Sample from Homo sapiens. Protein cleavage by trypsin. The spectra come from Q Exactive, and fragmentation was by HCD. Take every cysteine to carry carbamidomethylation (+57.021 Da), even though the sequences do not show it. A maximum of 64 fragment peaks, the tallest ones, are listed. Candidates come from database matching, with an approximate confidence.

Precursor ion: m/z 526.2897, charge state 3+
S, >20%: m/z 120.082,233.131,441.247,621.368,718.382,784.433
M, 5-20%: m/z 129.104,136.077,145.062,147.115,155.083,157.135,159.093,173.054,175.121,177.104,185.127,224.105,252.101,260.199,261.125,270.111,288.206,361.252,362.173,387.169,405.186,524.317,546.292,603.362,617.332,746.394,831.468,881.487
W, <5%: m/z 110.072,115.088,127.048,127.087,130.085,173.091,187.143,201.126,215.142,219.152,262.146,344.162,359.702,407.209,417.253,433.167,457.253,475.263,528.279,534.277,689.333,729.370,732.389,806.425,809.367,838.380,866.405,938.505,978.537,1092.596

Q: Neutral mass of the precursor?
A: It is 1575.847 Da, since (m/z − 1.00728) × 3 gives that value.

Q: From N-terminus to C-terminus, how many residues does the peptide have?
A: The peptide has 14 residues.

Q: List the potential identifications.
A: LAGDKNFITAEELR (firm, 99%)

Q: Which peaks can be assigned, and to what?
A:
120.082,imm. F
157.135,a2
175.121,y1
185.127,b2
288.206,y2
417.253,y3
528.279,y4-H2O
546.292,y4
617.332,y5
718.382,y6
729.370,b7-NH3
732.389,y13^2+
746.394,b7
831.468,y7
978.537,y8
1092.596,y9

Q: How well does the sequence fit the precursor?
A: The calculated m/z comes out at 526.2825, for an error of +13.7 ppm.

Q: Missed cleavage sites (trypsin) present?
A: 1 left uncut: after K5.